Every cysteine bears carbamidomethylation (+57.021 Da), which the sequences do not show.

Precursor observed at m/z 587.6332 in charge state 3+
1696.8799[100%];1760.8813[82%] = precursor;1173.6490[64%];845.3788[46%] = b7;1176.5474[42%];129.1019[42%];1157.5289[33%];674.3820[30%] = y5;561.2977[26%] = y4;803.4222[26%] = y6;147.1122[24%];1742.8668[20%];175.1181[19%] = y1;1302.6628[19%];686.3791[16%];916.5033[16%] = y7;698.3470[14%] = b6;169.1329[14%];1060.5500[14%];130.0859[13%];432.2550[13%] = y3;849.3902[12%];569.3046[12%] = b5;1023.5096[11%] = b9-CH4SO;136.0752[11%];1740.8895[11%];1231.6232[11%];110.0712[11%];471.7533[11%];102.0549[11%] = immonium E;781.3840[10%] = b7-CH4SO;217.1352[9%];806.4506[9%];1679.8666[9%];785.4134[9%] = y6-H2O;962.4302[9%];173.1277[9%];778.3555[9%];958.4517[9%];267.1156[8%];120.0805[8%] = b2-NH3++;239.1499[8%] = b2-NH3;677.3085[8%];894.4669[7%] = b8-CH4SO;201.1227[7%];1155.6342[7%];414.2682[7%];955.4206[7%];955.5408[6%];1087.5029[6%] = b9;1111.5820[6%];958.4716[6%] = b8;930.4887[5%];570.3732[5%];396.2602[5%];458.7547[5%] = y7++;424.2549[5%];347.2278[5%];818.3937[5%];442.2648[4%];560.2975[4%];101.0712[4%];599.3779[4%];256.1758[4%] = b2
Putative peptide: VRPSEEM[+15.9949]LELEKER
Conf.: 0.99
Chemical formula: C73H125N21O27S | Theoretical neutral mass: 1759.8774 Da | Error: +0.2 ppm | Cleavages seen: 9 of 13 | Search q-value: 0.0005 | Organism: Homo sapiens | Measured neutral mass: 1759.878 Da | Residues whose order the peaks leave open: V1-R2, P3-E5, K12-E13

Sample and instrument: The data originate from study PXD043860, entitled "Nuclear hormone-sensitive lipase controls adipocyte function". The analysed material came from Homo sapiens. Cleaved with trypsin. For these measurements the instrument was Q Exactive. Peaks come from MaxQuant's processed lists, in which most multiply charged fragments are given as 1+.